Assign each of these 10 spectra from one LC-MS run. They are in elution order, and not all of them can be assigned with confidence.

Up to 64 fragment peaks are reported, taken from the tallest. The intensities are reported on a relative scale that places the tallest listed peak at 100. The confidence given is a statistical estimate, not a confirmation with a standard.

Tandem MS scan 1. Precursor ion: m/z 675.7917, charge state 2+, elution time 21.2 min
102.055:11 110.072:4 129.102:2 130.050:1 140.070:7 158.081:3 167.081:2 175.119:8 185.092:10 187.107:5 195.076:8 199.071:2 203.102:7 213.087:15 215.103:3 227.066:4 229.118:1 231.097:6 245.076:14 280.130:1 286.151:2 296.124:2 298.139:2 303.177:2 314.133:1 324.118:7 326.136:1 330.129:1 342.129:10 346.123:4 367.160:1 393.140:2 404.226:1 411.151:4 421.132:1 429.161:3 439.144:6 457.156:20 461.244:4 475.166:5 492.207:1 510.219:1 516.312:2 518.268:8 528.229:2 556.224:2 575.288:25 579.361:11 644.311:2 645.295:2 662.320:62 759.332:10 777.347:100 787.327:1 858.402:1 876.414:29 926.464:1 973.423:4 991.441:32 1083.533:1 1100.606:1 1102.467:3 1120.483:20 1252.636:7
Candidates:
#1 ETEDVDSGGGTQR 0.99
Theoretical neutral mass: 1349.5695 Da
Protein's organism: Mus musculus
Identified fragments: 175.119 [y1], 303.177 [y2], 404.226 [y3], 461.244 [y4], 518.268 [y5], 575.288 [y6], 662.320 [y7], 777.347 [y8], 876.414 [y9], 991.441 [y10], 1120.483 [y11], 231.097 [b2], 475.166 [b4], 286.151 [y2-NH3], 644.311 [y7-H2O], 645.295 [y7-NH3], 759.332 [y8-H2O], 858.402 [y9-H2O], 973.423 [y10-H2O], 1102.467 [y11-H2O], 213.087 [b2-H2O], 342.129 [b3-H2O], 457.156 [b4-H2O], 556.224 [b5-H2O], 102.055 [a1], 203.102 [a2], 187.107 [DV-CO internal], 215.103 [DV internal], 227.066 [ED-H2O internal], 245.076 [ED internal], 330.129 [DVD internal], 346.123 [TED internal]

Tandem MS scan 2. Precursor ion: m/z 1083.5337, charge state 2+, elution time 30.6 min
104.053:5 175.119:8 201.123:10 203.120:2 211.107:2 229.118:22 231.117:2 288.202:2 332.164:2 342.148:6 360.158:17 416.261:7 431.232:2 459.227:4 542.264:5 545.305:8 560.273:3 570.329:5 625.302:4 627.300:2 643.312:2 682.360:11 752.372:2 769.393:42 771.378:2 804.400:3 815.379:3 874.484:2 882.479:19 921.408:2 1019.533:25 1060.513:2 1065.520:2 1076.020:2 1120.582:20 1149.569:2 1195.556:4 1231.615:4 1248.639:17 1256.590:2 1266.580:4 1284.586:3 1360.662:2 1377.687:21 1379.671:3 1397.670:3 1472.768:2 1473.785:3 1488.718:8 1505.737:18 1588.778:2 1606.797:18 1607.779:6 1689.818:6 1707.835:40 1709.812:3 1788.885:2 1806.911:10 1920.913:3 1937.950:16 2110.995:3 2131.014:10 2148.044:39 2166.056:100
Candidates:
#1 EVMVTTQEQTHISHEQIR 0.99
Theoretical neutral mass: 2165.0535 Da
Protein's organism: Mus musculus
Identified fragments: 175.119 [y1], 288.202 [y2], 416.261 [y3], 545.305 [y4], 682.360 [y5], 769.393 [y6], 882.479 [y7], 1019.533 [y8], 1120.582 [y9], 1248.639 [y10], 1377.687 [y11], 1505.737 [y12], 1606.797 [y13], 1707.835 [y14], 1806.911 [y15], 1937.950 [y16], 229.118 [b2], 360.158 [b3], 459.227 [b4], 560.273 [b5], 1284.586 [b11], 1397.670 [b12], 752.372 [y6-NH3], 1231.615 [y10-NH3], 1360.662 [y11-NH3], 1488.718 [y12-NH3], 1588.778 [y13-H2O], 1689.818 [y14-H2O], 1788.885 [y15-H2O], 1920.913 [y16-NH3], 211.107 [b2-H2O], 342.148 [b3-H2O], 542.264 [b5-H2O], 643.312 [b6-H2O], 771.378 [b7-H2O], 1266.580 [b11-H2O], 1379.671 [b12-H2O], 201.123 [a2], 332.164 [a3], 431.232 [a4], 1256.590 [a11], 2166.056 [p], 203.120 [VM-CO internal], 231.117 [VM internal], 104.053 [imm. M]

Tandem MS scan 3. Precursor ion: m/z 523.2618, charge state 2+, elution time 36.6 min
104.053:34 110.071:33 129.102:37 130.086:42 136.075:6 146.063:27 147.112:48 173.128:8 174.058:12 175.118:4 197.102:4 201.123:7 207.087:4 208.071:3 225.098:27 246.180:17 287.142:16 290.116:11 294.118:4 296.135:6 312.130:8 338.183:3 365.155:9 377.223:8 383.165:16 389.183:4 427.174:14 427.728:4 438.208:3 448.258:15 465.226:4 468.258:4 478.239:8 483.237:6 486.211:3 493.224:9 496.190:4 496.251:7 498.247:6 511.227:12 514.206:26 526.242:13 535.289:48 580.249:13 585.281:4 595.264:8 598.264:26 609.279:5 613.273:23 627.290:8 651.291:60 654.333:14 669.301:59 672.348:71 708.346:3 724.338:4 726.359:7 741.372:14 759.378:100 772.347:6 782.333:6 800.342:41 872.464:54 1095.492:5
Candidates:
#1 (ac)-MLSHSAMVK 0.99
Theoretical neutral mass: 1044.5096 Da
Protein's organism: Mus musculus
Identified fragments: 147.112 [y1], 246.180 [y2], 377.223 [y3], 448.258 [y4], 535.289 [y5], 672.348 [y6], 759.378 [y7], 872.464 [y8], 174.058 [b1], 287.142 [b2], 511.227 [b4], 598.264 [b5], 669.301 [b6], 800.342 [b7], 129.102 [y1-H2O], 130.086 [y1-NH3], 654.333 [y6-H2O], 741.372 [y7-H2O], 427.728 [y8-H2O^2+], 493.224 [b4-H2O], 580.249 [b5-H2O], 651.291 [b6-H2O], 782.333 [b7-H2O], 146.063 [a1], 483.237 [a4], 772.347 [a7], 173.128 [LS-CO internal], 197.102 [SH-CO internal], 201.123 [LS internal], 207.087 [SH-H2O internal], 225.098 [SH internal], 290.116 [SAM internal], 294.118 [SHS-H2O internal], 296.135 [HSA internal], 312.130 [SHS internal], 338.183 [LSH internal], 383.165 [SHSA internal], 389.183 [SAMV internal], 427.174 [HSAM internal], 104.053 [imm. M], 110.071 [imm. H]

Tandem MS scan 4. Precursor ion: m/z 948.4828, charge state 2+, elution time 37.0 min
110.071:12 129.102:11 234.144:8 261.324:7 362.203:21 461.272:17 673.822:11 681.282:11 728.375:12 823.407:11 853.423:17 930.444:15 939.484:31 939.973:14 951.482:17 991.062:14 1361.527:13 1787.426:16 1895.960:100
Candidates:
#1 EPSVIGRPDFEHAVGASK 0.60
Identified fragments: 234.144 [y2], 362.203 [y4], 461.272 [y5], 951.482 [b9], 129.102 [y1-H2O], 673.822 [b12-H2O^2+], 823.407 [b16-NH3^2+], 939.484 [p-H2O^2+], 939.973 [p-NH3^2+], 1895.960 [p], 110.071 [imm. H]

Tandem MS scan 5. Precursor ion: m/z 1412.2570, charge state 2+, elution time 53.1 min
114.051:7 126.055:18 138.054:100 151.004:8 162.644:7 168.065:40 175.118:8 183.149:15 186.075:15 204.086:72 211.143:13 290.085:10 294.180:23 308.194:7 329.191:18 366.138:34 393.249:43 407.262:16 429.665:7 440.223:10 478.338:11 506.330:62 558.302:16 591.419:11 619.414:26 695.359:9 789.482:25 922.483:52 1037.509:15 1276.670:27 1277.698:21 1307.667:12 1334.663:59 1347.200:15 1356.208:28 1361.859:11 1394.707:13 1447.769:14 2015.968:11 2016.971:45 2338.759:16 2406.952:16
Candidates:
#1 LPPVVLSTPQGTGELPSIDGAVHTQPGR 0.99
Theoretical neutral mass: 2822.4927 Da
Protein's organism: Mus musculus
Identified fragments: 175.118 [y1], 329.191 [y3], 558.302 [y5], 695.359 [y6], 922.483 [y9], 1037.509 [y10], 1334.663 [y13], 1447.769 [y14], 2016.971 [y20], 211.143 [b2], 308.194 [b3], 407.262 [b4], 506.330 [b5], 619.414 [b6], 440.223 [y4-NH3], 1347.200 [y27-NH3^2+], 789.482 [b8-H2O], 183.149 [a2], 478.338 [a5], 591.419 [a6], 294.180 [PPV internal], 393.249 [PPVV internal]

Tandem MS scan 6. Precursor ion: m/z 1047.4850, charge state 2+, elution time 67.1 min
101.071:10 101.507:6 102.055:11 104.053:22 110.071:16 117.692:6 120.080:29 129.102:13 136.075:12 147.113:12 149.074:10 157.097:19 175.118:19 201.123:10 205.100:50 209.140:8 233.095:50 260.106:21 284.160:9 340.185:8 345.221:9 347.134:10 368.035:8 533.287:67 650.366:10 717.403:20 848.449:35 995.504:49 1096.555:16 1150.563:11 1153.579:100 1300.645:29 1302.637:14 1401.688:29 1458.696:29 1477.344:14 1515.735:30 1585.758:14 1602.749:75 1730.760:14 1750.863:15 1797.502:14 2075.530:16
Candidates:
#1 TMMQSGGTFGTFMAIGMGIR 0.99
Theoretical neutral mass: 2092.9566 Da
Protein's organism: Mus musculus
Identified fragments: 175.118 [y1], 345.221 [y3], 533.287 [y5], 717.403 [y7], 848.449 [y8], 995.504 [y9], 1096.555 [y10], 1153.579 [y11], 1300.645 [y12], 1401.688 [y13], 1458.696 [y14], 1515.735 [y15], 1602.749 [y16], 233.095 [b2], 1585.758 [y16-NH3], 205.100 [a2], 260.106 [MQ internal], 347.134 [MQS internal], 101.071 [imm. Q], 104.053 [imm. M], 120.080 [imm. F]

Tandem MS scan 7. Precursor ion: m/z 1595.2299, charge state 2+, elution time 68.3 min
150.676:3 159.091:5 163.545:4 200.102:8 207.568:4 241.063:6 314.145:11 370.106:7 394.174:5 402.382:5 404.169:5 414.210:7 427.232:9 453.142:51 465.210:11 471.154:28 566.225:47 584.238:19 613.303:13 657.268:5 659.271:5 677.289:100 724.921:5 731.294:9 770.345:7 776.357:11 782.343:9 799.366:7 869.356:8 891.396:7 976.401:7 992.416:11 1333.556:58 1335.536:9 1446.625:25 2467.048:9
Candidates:
#1 AQNLWGESTC(cam)AAELLVLPEDTDVPDASC(cam)K 0.90
Theoretical neutral mass: 3188.4642 Da
Protein's organism: Mus musculus
Identified fragments: 394.174 [y3], 465.210 [y4], 677.289 [y6], 776.357 [y7], 891.396 [y8], 992.416 [y9], 1333.556 [y12], 1446.625 [y13], 200.102 [b2], 314.145 [b3], 427.232 [b4], 613.303 [b5], 799.366 [b7], 659.271 [y6-H2O], 782.343 [b7-NH3], 414.210 [NLW internal], 657.268 [PEDTDV internal], 159.091 [imm. W]

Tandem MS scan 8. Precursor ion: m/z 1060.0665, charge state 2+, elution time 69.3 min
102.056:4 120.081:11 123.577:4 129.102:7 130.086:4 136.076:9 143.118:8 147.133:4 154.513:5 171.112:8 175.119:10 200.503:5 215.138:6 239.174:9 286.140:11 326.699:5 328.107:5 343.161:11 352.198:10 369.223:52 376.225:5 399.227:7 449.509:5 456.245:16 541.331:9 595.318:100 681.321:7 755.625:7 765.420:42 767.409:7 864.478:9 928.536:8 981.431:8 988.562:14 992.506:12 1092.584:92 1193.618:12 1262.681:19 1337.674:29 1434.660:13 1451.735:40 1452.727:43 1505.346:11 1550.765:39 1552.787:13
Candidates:
#1 GLLDGLVNGSTPMVGIPEPPR 0.99
Theoretical neutral mass: 2118.1143 Da
Protein's organism: Mus musculus
Identified fragments: 175.119 [y1], 369.223 [y3], 595.318 [y5], 765.420 [y7], 864.478 [y8], 1092.584 [y10], 1193.618 [y11], 1337.674 [y13], 1451.735 [y14], 171.112 [b2], 399.227 [b4], 456.245 [b5], 352.198 [y3-NH3], 143.118 [a2], 286.140 [LDG internal], 343.161 [GSTP internal], 102.056 [imm. E], 1452.727 [y14 iso1]

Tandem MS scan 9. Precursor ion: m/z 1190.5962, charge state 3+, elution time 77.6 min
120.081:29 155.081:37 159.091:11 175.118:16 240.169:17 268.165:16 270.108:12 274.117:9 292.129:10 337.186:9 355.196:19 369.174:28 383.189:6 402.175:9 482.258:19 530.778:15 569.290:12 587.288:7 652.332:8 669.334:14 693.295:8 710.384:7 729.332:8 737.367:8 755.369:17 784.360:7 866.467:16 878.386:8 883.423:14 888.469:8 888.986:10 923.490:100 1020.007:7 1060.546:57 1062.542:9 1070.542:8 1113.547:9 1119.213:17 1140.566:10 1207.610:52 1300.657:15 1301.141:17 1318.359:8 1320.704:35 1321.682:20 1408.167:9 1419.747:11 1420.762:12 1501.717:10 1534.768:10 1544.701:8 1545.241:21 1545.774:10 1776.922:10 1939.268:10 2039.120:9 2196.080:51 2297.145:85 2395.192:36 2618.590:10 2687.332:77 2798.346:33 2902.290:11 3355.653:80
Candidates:
#1 VDPGISWQSGFVTGTFDLQDVLFHGGSSFTVLR 0.99
Theoretical neutral mass: 3568.7627 Da
Protein's organism: Mus musculus
Identified fragments: 175.118 [y1], 866.467 [y8], 923.490 [y9], 1060.546 [y10], 530.778 [y10^2+], 1207.610 [y11], 1320.704 [y12], 710.384 [y13^2+], 888.469 [y16^2+], 2196.080 [y20], 2297.145 [y21], 1300.657 [y24^2+], 2687.332 [y25], 3355.653 [y31], 369.174 [b4], 482.258 [b5], 569.290 [b6], 755.369 [b7], 883.423 [b8], 652.332 [y12-NH3^2+], 1140.566 [y21-NH3^2+], 2798.346 [y26-NH3], 155.081 [PG internal], 268.165 [PGI internal], 270.108 [DPG internal], 274.117 [SW internal], 292.129 [SGF internal], 355.196 [PGIS internal], 383.189 [DPGI internal], 402.175 [SWQ internal], 669.334 [PGISWQ internal], 120.081 [imm. F], 159.091 [imm. W]

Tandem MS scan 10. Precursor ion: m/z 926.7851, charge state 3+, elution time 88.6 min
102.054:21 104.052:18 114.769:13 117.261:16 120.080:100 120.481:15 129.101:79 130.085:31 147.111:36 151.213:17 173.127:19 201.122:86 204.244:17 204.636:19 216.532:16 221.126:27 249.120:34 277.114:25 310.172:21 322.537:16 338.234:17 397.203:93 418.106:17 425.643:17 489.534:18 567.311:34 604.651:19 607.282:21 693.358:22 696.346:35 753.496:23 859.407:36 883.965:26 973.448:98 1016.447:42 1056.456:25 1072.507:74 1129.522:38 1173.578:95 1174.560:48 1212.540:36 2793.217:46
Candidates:
#1 DINAEEKDTITFEVTVNYEGISYK 0.90
Theoretical neutral mass: 2777.3283 Da
Protein's organism: Mus musculus
Identified fragments: 147.111 [y1], 310.172 [y2], 397.203 [y3], 567.311 [y5], 696.346 [y6], 859.407 [y7], 973.448 [y8], 1072.507 [y9], 1016.447 [b9], 1129.522 [b10], 129.101 [y1-H2O], 130.085 [y1-NH3], 1174.560 [y20-NH3^2+], 201.122 [a2], 221.126 [TF-CO internal], 249.120 [TF internal], 277.114 [FE internal], 102.054 [imm. E], 120.080 [imm. F]

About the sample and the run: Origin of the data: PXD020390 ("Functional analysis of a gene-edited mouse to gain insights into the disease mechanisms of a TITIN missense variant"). Organism: Mus musculus. Recorded for this sample: material: heart. Proteolytic enzyme: trypsin. The instrument in this experiment was Q Exactive.